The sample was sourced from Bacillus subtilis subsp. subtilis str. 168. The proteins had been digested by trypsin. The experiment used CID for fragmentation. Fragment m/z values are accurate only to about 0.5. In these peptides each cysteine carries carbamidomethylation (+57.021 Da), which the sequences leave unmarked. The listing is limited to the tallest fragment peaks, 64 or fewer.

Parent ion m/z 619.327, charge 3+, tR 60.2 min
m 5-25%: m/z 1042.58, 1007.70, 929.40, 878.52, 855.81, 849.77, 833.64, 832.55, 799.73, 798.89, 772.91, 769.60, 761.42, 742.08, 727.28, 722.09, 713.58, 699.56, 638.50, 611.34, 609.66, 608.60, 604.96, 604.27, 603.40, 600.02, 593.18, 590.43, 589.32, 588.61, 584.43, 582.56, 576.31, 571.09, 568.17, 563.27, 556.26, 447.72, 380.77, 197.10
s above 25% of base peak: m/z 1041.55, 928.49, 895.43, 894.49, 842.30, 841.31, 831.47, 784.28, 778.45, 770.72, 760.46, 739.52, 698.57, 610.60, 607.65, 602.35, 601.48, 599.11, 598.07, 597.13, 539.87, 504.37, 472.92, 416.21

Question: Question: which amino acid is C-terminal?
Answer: It is lysine (K).

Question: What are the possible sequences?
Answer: [Carbamyl]-EVNGRVPVIAGTGSNNTK
Match confidence: fairly high, 85%

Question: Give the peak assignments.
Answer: 447.72 (b8^2+) | 504.37 (b9^2+) | 539.87 (b10^2+) | 563.27 (y5) | 638.50 (b13-H2O^2+) | 698.57 (b6 or y14-H2O^2+) | 778.45 (y8) | 855.81 (b17^2+) | 894.49 (b8) | 895.43 (b8 isotope) | 1007.70 (b9)

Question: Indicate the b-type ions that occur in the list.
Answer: b8, b9, b10 and b17.

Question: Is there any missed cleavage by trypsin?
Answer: 1 in total, after R5.